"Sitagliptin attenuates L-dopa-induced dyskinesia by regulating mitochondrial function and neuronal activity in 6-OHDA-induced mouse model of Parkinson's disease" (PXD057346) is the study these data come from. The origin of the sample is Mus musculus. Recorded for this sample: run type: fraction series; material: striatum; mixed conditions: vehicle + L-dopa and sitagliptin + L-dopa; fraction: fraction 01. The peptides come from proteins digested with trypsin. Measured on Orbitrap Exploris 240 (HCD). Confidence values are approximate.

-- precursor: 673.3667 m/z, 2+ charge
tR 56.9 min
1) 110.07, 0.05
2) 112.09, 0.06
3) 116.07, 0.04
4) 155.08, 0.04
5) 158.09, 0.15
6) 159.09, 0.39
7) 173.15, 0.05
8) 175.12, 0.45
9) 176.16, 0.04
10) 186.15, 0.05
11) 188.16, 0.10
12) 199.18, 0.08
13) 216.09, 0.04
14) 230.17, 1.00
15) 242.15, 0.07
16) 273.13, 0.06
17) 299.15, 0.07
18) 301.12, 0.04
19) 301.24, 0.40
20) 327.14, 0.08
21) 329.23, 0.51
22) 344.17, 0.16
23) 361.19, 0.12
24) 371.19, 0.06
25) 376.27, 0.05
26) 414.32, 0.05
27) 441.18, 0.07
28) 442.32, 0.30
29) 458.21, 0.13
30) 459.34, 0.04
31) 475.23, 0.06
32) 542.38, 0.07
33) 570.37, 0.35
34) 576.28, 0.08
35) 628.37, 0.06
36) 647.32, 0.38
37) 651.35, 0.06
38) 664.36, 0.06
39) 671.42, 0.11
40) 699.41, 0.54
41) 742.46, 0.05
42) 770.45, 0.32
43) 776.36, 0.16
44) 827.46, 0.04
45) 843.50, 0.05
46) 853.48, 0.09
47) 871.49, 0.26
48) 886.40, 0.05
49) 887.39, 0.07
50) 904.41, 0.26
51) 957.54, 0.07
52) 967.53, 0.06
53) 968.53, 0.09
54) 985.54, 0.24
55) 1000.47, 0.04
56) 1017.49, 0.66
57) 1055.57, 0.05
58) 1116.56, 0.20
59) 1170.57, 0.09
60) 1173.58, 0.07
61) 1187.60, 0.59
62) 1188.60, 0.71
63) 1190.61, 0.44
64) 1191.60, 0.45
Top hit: [+229.1629]-VLQEATNWR, 99%
PTMs: a TMT 6/10/11-plex tag on the N-terminus | Bonds covered: 8 of 8 | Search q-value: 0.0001 | Source protein: Dendrin (Ddn, Q80TS7) | Position in protein: 90-98 | Organism: Mus musculus | Neutral mass: 1344.719 Da
Fragment annotation: 175.12 (y1) | 361.19 (y2) | 475.23 (y3) | 576.28 (y4) | 647.32 (y5) | 776.36 (y6) | 904.41 (y7) | 1017.49 (y8) | 329.23 (b1) | 442.32 (b2) | 570.37 (b3) | 699.41 (b4) | 770.45 (b5) | 871.49 (b6) | 985.54 (b7) | 158.09 (y1-17) | 344.17 (y2-17) | 458.21 (y3-17) | 886.40 (y7-18) | 887.39 (y7-17) | 1000.47 (y8-17) | 853.48 (b6-18) | 967.53 (b7-18) | 301.24 (a1) | 414.32 (a2) | 542.38 (a3) | 671.42 (a4) | 742.46 (a5) | 843.50 (a6) | 957.54 (a7) | 664.36 (prec-18^2) | 216.09 (TN internal) | 242.15 (LQ internal) | 273.13 (NW-28 internal) | 301.12 (NW internal) | 371.19 (LQE internal) | 112.09 (immonium R-17) | 159.09 (immonium W) | 230.17 (intact tag)